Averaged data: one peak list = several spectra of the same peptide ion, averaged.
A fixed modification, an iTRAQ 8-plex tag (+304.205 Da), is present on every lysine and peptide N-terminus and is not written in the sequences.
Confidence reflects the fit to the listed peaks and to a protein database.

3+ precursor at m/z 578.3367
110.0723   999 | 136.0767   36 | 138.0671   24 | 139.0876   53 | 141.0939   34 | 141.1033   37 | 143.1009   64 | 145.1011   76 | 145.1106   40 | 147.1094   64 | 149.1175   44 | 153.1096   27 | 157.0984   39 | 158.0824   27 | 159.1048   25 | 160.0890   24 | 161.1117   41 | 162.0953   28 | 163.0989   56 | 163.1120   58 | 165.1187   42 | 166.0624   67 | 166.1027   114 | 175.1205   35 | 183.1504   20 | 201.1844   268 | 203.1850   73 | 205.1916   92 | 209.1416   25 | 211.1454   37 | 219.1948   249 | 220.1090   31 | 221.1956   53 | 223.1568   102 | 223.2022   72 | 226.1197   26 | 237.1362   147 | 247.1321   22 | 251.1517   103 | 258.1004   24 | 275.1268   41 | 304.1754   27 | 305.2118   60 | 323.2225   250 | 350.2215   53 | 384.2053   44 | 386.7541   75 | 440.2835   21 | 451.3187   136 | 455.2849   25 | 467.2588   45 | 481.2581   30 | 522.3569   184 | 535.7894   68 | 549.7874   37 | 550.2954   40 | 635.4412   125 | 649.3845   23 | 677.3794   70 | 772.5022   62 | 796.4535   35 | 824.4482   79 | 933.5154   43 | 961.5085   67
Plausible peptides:
1) GSEVFHHLAK: 99%
PTMs: only the fixed ones
Molecular formula: C65[13C]14H125N21[15N]2O20
Explained intensity: 42%
Protein's organism: Escherichia coli
Marked peaks:
110.0723,immonium H
305.2118,whole tag
384.2053,internal VFH
386.7541,y4^2
451.3187,y1
455.2849,y5^2
481.2581,b6^2
522.3569,y2
549.7874,b7^2
550.2954,b7^2 iso1
635.4412,y3
649.3845,a4
677.3794,b4
772.5022,y4
796.4535,a5
824.4482,b5
933.5154,a6
961.5085,b6

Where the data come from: The biological material was derived from Escherichia coli. Fragmentation: HCD.